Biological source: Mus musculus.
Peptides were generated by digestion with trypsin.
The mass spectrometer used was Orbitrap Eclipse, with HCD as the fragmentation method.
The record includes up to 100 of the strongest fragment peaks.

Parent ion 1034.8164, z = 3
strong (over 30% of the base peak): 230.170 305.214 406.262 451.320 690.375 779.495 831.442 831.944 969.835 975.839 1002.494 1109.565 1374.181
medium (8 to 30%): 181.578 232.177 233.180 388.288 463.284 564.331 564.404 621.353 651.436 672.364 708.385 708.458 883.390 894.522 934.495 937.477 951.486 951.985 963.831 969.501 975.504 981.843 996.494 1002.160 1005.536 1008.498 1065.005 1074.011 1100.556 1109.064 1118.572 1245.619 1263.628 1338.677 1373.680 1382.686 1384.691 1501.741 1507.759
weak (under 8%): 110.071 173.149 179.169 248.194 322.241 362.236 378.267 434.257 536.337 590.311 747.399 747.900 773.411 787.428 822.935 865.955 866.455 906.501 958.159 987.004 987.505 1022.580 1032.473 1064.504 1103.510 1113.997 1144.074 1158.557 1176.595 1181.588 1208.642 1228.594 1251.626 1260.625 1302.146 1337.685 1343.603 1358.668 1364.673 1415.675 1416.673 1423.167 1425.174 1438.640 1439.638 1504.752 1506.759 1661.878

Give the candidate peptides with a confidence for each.
(+304.21)-TGTGS(+79.97)PFAGNS(+79.97)PAREGEQDAGSLK(+304.21)
Match probability: 0.99

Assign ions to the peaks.
305.214 -> tag ion, 378.267 -> a1, 406.262 -> b1, 451.320 -> y1, 463.284 -> b2, 536.337 -> a3, 564.331 -> b3, 564.404 -> y2, 621.353 -> b4, 651.436 -> y3, 690.375 -> b5-H3PO4, 708.458 -> y4, 747.399 -> y11²⁺, 747.900 -> y11²⁺ isotope, 779.495 -> y5, 787.428 -> b6-H3PO4, 822.935 -> y13-NH3²⁺, 831.442 -> y13²⁺, 831.944 -> y13²⁺ isotope, 865.955 -> y14-H3PO4²⁺, 866.455 -> y14-H3PO4²⁺ isotope, 883.390 -> b14²⁺, 894.522 -> y6, 934.495 -> b7-H3PO4, 951.486 -> y16-H3PO4²⁺, 951.985 -> y16-H3PO4²⁺ isotope, 987.004 -> y17-H3PO4²⁺, 987.505 -> y17-H3PO4²⁺ isotope, 1002.160 -> parent-H3PO4³⁺, 1005.536 -> b8-H3PO4, 1022.580 -> y7, 1032.473 -> b7, 1103.510 -> b8, 1109.064 -> y19-H3PO4²⁺, 1109.565 -> y19-H3PO4²⁺ isotope, 1176.595 -> b10-H3PO4, 1208.642 -> y9, 1337.685 -> y10, 1343.603 -> b11-H3PO4, 1661.878 -> y13

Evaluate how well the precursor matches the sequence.
The m/z should be 1034.8191 in theory, so the error is -2.6 ppm.

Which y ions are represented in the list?
y1, y2, y3, y4, y5, y6, y7, y9, y10, y11 and y13.